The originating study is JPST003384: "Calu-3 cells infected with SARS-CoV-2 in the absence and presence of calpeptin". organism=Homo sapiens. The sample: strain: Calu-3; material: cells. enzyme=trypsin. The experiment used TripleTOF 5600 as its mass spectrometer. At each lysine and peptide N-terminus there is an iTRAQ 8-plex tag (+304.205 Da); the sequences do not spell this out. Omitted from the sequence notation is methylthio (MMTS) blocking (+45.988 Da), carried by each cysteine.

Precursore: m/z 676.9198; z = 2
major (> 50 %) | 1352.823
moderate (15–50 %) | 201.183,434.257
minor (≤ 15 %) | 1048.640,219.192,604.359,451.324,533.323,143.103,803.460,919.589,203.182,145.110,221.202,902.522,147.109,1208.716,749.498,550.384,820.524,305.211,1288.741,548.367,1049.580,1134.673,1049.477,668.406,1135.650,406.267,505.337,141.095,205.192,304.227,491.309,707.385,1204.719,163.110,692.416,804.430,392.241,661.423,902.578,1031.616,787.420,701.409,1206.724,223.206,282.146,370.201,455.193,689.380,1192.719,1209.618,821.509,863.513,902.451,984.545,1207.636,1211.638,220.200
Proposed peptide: EVAAQVK
Conf.: 0.95
Modifications: only the fixed ones
Calculated monoisotopic mass: 1351.8285 Da
Cleavages seen: 5 of 6
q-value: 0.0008
From protein: Parkinson disease protein 7 (PARK7, Q99497)
Position in protein: 176-182
Residues whose order the peaks leave open: A4-Q5
Ion assignments:
451.324 → y1
550.384 → y2
820.524 → y5
919.589 → y6
434.257 → b1
533.323 → b2
604.359 → b3
803.460 → b5
902.522 → b6
661.423 → y3-NH3
902.578 → y6-NH3
406.267 → a1
505.337 → a2
668.406 → prec-NH3^2+
305.211 → tag ion